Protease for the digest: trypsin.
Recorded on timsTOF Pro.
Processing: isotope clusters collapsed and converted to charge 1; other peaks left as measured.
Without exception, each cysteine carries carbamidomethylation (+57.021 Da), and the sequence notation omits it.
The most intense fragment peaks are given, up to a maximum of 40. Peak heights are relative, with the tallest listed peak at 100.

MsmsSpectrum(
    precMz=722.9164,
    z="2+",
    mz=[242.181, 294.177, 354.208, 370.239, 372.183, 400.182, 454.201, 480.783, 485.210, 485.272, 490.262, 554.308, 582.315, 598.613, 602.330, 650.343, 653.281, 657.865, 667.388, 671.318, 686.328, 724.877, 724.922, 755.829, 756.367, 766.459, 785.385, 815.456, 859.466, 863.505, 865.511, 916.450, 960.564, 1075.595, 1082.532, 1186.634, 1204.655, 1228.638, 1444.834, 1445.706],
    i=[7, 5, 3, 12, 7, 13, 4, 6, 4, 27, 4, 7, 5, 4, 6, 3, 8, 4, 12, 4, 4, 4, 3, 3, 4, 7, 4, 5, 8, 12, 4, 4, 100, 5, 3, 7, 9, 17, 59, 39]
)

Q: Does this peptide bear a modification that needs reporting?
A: None.

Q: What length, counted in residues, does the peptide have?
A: The peptide is 12 residues long.

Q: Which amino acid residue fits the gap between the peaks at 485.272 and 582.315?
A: A residue mass of 97.053, that of proline (P), matches the observed gap of 97.043.

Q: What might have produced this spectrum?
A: LKQDPPVIHELR
Confidence: 99%

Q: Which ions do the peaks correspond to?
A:
- y4, 554.308
- y5, 667.388
- y6, 766.459
- y7, 863.505
- y8, 960.564
- y8(2+), 480.783
- y9, 1075.595
- y10(2+), 602.330
- b3, 370.239
- b4, 485.272
- b5, 582.315
- y10-NH3, 1186.634
- y11-NH3(2+), 657.865
- prec, 1444.834